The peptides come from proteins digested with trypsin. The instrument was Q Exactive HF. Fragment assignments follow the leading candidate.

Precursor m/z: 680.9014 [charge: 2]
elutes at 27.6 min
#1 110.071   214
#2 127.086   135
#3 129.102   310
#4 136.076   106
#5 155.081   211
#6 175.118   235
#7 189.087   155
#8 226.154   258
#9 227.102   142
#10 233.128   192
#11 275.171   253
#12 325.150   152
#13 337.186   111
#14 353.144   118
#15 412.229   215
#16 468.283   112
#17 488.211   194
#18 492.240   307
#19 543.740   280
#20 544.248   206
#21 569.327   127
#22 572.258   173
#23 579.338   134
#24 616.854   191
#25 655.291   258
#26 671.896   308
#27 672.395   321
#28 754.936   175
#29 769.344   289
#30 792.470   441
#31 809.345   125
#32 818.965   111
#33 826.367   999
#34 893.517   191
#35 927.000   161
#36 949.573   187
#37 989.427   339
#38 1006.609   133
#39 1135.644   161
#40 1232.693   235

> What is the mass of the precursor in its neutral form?
Result 1359.788 Da; calc: (m/z − 1.00728) × 2.

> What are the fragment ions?
275.17 is y_3 +AGK, 412.23 is y_4 +H, 792.47 is y_8, 893.52 is y_9 +T, 1006.61 is y_10 +L, 1135.64 is y_11 +E, 1232.69 is y_12 +P, 616.85 is y_12^2+, 226.15 is b_2 +KP, 468.28 is b_4 +EL, 569.33 is b_5 +T, 949.57 is b_9, 579.34 is b_11^2+ +HA, 129.10 is y_1-H2O, 337.19 is b_3-H2O, 671.90 is parent-H2O^2+, 672.40 is parent-NH3^2+, 227.10 is PE internal, 110.07 is immonium H

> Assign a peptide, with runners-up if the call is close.
KPELTPVAIHAGK
Match confidence: secure, 99%
Alternative assignments: none

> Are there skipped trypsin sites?
No missed cleavages.